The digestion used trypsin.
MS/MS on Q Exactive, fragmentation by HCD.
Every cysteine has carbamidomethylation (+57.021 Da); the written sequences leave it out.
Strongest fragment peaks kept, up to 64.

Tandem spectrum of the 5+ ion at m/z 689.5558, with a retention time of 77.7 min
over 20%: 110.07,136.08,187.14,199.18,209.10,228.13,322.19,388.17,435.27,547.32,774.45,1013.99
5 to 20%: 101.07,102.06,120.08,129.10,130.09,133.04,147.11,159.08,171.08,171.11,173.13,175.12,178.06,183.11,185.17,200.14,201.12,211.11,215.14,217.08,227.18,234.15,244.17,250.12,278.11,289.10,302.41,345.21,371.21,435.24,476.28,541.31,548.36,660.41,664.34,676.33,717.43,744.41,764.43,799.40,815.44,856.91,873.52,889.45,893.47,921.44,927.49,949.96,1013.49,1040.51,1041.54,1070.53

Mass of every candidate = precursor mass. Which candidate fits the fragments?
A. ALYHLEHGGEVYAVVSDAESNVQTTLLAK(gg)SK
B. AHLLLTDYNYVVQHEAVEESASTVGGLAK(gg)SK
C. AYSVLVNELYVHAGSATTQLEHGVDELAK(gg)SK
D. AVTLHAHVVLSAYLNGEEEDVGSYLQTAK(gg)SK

Pick B, AHLLLTDYNYVVQHEAVEESASTVGGLAK(gg)SK. Tally of matched b and y ions: 7 for A, 16 for B, 7 for C and 6 for D.

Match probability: 99%
Fragment annotation:
imm Q: 101.07
imm E: 102.06
imm H: 110.07
y1-H2O+: 129.10
y1-NH3+: 130.09
imm Y: 136.08
y1+: 147.11
internal-SA: 159.08
internal-AV: 171.11
internal-TV-CO: 173.13
y4+++: 183.11
internal-LT-CO: 187.14
internal-LL-CO: 199.18
internal-VQ-CO: 200.14
internal-TV: 201.12
b2+: 209.10
internal-LT: 215.14
internal-TD: 217.08
internal-LL: 227.18
internal-VQ: 228.13
y2+: 234.15
internal-YN-CO: 250.12
internal-YN: 278.11
b3+: 322.19
b4+: 435.27
y3+: 476.28
y4+: 547.32
b5+: 548.36
y5+: 660.41
y6+: 717.43
b7+: 764.43
y7+: 774.45
y8+: 873.52
b8+: 927.49
b9+: 1041.54